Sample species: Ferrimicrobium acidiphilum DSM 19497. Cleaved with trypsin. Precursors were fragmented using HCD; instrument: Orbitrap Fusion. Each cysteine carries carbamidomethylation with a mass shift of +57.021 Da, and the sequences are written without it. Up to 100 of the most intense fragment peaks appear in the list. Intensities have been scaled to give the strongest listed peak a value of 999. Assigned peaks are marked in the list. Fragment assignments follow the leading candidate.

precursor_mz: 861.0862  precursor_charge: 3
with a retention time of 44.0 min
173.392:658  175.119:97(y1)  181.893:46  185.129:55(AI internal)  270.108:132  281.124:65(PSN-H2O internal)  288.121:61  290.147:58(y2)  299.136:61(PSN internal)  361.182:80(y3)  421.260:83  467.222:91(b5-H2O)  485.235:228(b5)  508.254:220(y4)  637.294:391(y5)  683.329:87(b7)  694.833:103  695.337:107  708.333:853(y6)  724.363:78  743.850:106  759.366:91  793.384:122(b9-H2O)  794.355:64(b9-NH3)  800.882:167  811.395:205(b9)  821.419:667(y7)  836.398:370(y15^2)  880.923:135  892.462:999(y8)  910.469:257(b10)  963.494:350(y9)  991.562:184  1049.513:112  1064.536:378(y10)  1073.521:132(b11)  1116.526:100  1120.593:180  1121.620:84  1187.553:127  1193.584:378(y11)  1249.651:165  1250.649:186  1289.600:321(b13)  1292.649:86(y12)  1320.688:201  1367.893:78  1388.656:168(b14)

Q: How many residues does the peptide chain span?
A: It has 25 residues.

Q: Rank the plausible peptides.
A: VSPSNPTGAVYSEVETAAIAEFADR
Match confidence: secure, 99%

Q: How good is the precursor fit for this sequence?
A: The error is +0.9 ppm relative to the theoretical m/z of 861.0854.

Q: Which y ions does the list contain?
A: y1, y2, y3, y4, y5, y6, y7, y8, y9, y10, y11, y12 and y15.